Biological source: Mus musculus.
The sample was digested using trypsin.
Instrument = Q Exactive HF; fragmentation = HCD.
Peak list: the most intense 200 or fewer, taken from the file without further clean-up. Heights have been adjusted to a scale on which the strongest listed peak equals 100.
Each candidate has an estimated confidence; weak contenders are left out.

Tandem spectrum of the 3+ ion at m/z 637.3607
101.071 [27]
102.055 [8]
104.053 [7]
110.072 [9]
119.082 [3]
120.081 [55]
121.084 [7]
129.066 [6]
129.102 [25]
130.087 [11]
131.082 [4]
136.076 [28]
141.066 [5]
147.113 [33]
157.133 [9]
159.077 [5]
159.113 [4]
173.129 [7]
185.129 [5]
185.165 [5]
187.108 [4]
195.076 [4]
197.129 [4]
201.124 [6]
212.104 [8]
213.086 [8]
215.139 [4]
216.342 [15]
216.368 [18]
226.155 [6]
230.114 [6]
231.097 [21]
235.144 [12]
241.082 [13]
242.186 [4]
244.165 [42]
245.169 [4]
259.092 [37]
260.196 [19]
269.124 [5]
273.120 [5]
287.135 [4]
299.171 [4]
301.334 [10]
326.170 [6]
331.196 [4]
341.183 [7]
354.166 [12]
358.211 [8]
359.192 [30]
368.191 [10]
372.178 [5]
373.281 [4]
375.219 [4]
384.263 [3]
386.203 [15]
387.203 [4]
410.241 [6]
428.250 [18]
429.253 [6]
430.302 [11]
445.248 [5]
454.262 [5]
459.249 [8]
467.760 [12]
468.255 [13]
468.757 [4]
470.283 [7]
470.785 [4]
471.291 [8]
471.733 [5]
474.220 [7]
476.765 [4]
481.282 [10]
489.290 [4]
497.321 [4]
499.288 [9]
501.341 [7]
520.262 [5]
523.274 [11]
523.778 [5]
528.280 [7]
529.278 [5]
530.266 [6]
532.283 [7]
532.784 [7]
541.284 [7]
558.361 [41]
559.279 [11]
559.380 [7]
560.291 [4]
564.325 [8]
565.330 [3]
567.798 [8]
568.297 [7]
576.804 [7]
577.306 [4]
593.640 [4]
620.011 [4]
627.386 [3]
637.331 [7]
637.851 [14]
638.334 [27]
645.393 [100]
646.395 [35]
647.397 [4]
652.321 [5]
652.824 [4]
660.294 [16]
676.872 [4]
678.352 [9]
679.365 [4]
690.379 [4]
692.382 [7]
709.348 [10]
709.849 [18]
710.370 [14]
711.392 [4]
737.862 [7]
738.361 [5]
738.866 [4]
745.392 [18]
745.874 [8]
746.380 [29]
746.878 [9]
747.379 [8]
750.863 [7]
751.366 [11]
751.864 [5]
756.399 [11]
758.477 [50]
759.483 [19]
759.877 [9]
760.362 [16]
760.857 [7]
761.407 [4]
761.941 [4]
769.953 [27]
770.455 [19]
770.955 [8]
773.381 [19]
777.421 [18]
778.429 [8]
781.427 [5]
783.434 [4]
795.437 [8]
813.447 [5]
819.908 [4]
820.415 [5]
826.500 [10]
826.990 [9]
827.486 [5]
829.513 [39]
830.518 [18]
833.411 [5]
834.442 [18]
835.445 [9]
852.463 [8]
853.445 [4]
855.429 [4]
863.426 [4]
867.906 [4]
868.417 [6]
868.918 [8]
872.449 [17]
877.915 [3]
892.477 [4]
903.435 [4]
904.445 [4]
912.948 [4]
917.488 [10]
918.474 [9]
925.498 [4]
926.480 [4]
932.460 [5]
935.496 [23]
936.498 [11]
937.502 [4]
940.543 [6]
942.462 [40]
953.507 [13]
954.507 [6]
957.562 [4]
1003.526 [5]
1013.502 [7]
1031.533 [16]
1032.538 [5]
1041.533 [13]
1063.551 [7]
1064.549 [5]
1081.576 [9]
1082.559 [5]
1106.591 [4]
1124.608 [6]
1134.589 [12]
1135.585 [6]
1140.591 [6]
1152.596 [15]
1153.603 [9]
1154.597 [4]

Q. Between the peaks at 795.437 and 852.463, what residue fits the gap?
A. The spacing of 57.026 matches glycine (G), whose residue mass is 57.021.

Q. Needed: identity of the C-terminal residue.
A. That is lysine (K).

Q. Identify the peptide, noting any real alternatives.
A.
1. EELPRAVGTQALSGAGLLK (prob. 0.99)

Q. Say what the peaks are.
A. 101.07: imm. Q | 102.06: a1 | 129.07: GA internal | 129.10: y1-H2O | 130.09: y1-NH3 | 131.08: GT-CO internal | 141.07: GT-H2O internal | 147.11: y1 | 157.13: AL-CO internal | 159.08: GT internal | 173.13: LS-CO internal | 185.13: AL internal | 201.12: LS internal | 212.10: TQ-H2O internal | 230.11: TQ internal | 231.10: a2 | 241.08: b2-H2O | 242.19: y2-H2O | 259.09: b2 | 260.20: y2 | 269.12: GTQ-H2O internal | 273.12: SGAG internal | 287.14: GTQ internal | 299.17: GAGL internal | 354.17: b3-H2O | 372.18: b3 | 373.28: y3 | 386.20: VGTQ internal | 387.20: VGTQ internal isotope | 430.30: y4 | 468.26: b9-H2O^2+ | 468.76: b9-H2O^2+ isotope | 470.28: y10-H2O^2+ | 470.79: y10-H2O^2+ isotope | 501.34: y5 | 532.28: b10-H2O^2+ | 532.78: b10-H2O^2+ isotope | 541.28: b10^2+ | 558.36: y6 | 567.80: b11-H2O^2+ | 568.30: b11-H2O^2+ isotope | 576.80: b11^2+ | 577.31: b11^2+ isotope | 627.39: y7-H2O | 645.39: y7 | 646.40: y7 isotope | 647.40: y7 2nd isotope | 678.35: b6-H2O | 758.48: y8 | 759.48: y8 isotope | 769.95: y16^2+ | 770.46: y16^2+ isotope | 770.96: y16^2+ 2nd isotope | 777.42: b7-H2O | 778.43: b7-H2O isotope | 795.44: b7 | 826.50: y17^2+ | 829.51: y9 | 830.52: y9 isotope | 834.44: b8-H2O | 835.45: b8-H2O isotope | 852.46: b8 | 935.50: b9-H2O | 936.50: b9-H2O isotope | 937.50: b9-H2O 2nd isotope | 940.54: y10-NH3 | 953.51: b9 | 954.51: b9 isotope | 957.56: y10 | 1063.55: b10-H2O | 1064.55: b10-H2O isotope | 1081.58: b10 | 1124.61: a11 | 1134.59: b11-H2O | 1135.59: b11-H2O isotope | 1152.60: b11 | 1153.60: b11 isotope | 1154.60: b11 2nd isotope
Looks chimeric with: GRIAVGSDADVVIWDPDK (3+, m/z 638.33): 359.19: y3 | 474.22: y4 | 497.32: b5 | 660.29: y5 | 756.40: b8 | 773.38: y6 | 872.45: y7 | 942.46: b10 | 1041.53: b11